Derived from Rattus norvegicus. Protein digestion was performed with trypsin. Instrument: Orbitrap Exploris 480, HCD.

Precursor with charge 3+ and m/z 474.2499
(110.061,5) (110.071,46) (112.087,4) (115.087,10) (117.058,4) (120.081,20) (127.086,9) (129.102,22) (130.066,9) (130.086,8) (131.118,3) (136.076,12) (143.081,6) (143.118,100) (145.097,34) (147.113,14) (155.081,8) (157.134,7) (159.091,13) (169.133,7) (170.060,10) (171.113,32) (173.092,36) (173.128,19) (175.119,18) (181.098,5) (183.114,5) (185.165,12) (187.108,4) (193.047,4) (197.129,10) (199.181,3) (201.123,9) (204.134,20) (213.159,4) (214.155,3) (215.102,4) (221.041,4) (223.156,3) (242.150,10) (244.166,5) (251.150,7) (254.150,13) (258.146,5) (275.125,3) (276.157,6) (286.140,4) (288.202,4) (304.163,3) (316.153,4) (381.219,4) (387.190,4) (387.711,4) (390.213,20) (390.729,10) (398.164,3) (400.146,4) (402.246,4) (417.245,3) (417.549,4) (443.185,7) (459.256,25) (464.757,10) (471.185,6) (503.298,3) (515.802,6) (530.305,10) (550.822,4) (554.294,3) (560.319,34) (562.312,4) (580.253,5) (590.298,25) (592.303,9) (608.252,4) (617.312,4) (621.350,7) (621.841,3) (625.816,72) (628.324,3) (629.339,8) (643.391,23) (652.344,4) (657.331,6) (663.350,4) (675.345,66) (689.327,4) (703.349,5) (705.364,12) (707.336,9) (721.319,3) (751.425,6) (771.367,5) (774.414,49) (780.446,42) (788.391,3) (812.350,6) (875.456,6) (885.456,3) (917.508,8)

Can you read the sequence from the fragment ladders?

The precursor has m/z 474.2499 and charge 3+, which gives a neutral mass of 1419.728 Da.

y ions, from the C-terminus, starting at water plus a proton (19.018):
y1 175.119: +156.101 = R
y2 288.202: +113.083 = L/I
y3 402.246: +114.044 = N
y4 530.305: +128.059 = Q
y5 643.391: +113.086 = L/I
y6 780.446: +137.055 = H
y7 917.508: +137.062 = H
From the final y ion to the full peptide (MH+): 503.23 = residues not identified by this step

We read the b series from the N-terminus, starting from a proton (1.007):
b2 171.113: +170.106 = a gap consistent with A + V, or G + L/I
b3 242.150: +71.037 = A

Joining the ladders at b 242.150 and y 917.508: 262.08 = a gap consistent with C(+45.99) + L/I, or D + F, or M + M

Result: <170.106>A<262.08>HHLQNLR, incomplete where a mass is shown. L is written for L/I.

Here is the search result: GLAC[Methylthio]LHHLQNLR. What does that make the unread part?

170.106 = GL (calculated 170.106)
262.08 = C[Methylthio]L (calculated 262.081)
The whole peptide comes to 1419.723 Da, against 1419.728 measured.

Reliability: 99%
Identified fragments:
ion	m/z
immonium H	110.071
immonium R-NH3	112.087
a2	143.118
b2	171.113
y1	175.119
a3	214.155
b3	242.150
y2	288.202
y6++	390.729
internal C[Methylthio]LH	400.146
y3	402.246
y10+++	417.549
y7++	459.256
internal AC[Methylthio]LH	471.185
y8++	515.802
y4	530.305
y9++	590.298
y10++	625.816
y5	643.391
y6	780.446
y7	917.508